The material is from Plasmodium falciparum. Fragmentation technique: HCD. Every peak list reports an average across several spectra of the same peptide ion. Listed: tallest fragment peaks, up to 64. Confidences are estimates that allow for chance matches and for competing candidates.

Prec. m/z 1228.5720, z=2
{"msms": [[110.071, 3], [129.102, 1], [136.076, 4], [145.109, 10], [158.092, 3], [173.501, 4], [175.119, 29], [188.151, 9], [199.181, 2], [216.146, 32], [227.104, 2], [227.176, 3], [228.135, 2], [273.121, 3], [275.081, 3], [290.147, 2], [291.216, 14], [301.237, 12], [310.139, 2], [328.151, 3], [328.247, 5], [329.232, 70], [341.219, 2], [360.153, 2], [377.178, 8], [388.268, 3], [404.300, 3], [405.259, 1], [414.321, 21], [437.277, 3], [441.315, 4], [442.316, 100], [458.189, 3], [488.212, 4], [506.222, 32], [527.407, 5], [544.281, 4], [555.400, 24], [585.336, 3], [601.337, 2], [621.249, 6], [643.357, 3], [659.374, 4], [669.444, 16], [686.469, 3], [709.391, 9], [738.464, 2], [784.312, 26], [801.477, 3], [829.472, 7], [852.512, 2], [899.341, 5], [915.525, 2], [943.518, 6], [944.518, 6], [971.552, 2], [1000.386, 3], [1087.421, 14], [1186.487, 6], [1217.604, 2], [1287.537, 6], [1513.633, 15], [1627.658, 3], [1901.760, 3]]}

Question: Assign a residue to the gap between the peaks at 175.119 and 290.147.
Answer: Observed 115.028, residue mass 115.027, matched to aspartate (D).

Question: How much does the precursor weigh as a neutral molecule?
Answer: By the relation M = (m/z − 1.00728) × 2, M is 2455.129 Da.

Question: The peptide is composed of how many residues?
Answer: Length: 20 residues.

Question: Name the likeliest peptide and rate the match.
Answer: [iTRAQ4plex]-AILINC[Carbamidomethyl]NPETVSTDYDESDR 99%

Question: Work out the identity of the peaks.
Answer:
- imm. Y, 136.08
- cleaved tag, 145.11
- y(1)-NH3, 158.09
- y(1), 175.12
- a(1), 188.15
- IL-CO internal, 199.18
- b(1), 216.15
- PE internal, 227.10
- IL internal, 227.18
- IN internal, 228.14
- y(2)-NH3, 273.12
- NC[Carbamidomethyl] internal, 275.08
- y(2), 290.15
- a(2), 301.24
- PET-H2O internal, 310.14
- PET internal, 328.15
- b(2), 329.23
- LIN internal, 341.22
- y(3)-NH3, 360.15
- y(3), 377.18
- a(3), 414.32
- b(3), 442.32
- y(4)-H2O, 488.21
- y(4), 506.22
- a(4), 527.41
- b(4), 555.40
- y(5), 621.25
- b(5), 669.44
- y(6), 784.31
- a(6), 801.48
- b(6), 829.47
- y(7), 899.34
- a(7), 915.53
- b(7), 943.52
- b(7) isotope, 944.52
- y(8), 1000.39
- y(9), 1087.42
- y(10), 1186.49
- y(11), 1287.54
- y(13), 1513.63
- y(16), 1901.76

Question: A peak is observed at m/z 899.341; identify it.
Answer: For m/z 899.341, the assignment is y(7): the last 7 residues (DYDESDR), charge 1+.

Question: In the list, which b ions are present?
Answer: b1, b2, b3, b4, b5, b6 and b7.